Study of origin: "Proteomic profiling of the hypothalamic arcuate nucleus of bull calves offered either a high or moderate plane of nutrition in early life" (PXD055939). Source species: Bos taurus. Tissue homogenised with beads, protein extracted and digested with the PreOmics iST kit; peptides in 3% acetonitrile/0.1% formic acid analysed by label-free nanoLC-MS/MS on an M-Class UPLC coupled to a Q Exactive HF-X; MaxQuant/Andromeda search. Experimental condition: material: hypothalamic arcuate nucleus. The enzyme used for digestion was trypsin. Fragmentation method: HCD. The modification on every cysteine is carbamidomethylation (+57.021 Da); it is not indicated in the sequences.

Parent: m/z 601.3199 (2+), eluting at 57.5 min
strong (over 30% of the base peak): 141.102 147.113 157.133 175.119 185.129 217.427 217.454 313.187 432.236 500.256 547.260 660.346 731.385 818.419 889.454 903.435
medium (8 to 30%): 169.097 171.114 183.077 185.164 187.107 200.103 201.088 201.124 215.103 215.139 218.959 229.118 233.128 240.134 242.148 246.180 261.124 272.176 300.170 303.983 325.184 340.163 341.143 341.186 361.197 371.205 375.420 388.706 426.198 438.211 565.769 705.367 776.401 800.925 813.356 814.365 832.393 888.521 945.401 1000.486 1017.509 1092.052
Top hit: ALQASALN[Deamidated]AWR (prob. 0.99)
Formula: C53H84N16O16 | Monoisotopic mass: 1200.6251 Da | Precursor mass error: +0.1 ppm | Matched intensity: 54% | Bond coverage: 9 of 10 | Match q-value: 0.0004 | Protein: Fructose-bisphosphate aldolase (ALDOC, A0A3S5ZPB0) | Protein positions: 451-461 | Species: Bos taurus | Stretches of unproven order: A1-L2
Peak labels: 175.12 is y(1), 361.20 is y(2), 432.24 is y(3), 547.26 is y(4), 660.35 is y(5), 731.39 is y(6), 818.42 is y(7), 889.45 is y(8), 1017.51 is y(9), 185.13 is b(2), 313.19 is b(3), 1000.49 is y(9)-NH3, 500.26 is y(9)-H2O++, 157.13 is a(2), 200.10 is int(QA), 201.12 is int(LN[Deamidated]-CO), 229.12 is int(LN[Deamidated]), 242.15 is int(LQ)